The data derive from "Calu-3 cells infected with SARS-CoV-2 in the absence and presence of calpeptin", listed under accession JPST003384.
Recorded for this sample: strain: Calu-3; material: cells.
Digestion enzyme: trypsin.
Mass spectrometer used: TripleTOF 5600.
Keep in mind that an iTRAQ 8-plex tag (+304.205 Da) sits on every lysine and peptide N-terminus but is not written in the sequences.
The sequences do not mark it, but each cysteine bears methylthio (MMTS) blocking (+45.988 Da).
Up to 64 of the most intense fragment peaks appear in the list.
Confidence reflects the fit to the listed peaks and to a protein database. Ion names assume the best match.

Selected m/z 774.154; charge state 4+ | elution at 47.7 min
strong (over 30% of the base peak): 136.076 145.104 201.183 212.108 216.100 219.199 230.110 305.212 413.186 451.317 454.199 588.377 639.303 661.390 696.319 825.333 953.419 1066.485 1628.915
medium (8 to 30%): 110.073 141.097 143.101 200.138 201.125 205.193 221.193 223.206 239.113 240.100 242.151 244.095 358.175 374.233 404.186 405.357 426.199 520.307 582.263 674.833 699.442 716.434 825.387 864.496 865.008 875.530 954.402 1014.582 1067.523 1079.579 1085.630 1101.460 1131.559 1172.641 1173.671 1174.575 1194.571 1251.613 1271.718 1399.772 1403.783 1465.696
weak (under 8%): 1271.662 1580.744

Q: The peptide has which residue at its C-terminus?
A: Lysine, K.

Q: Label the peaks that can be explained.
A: 451.32 -> y1, 588.38 -> y2, 716.43 -> y3, 1085.63 -> y6, 1271.72 -> y8, 1399.77 -> y9, 1628.92 -> y11, 864.50 -> y12^2, 582.26 -> b2, 696.32 -> b3, 953.42 -> b5, 1066.49 -> b6, 1194.57 -> b7, 1465.70 -> b10, 110.07 -> immonium H, 305.21 -> whole tag

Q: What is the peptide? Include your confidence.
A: CQNEQLQTAVTQQVSQIQQHK (0.99)

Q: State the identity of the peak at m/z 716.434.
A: m/z 716.434 = y3; the last 3 residues (QHK), charge 1+.

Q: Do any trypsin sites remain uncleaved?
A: Missed sites: 0.

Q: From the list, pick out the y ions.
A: y1, y2, y3, y6, y8, y9, y11 and y12.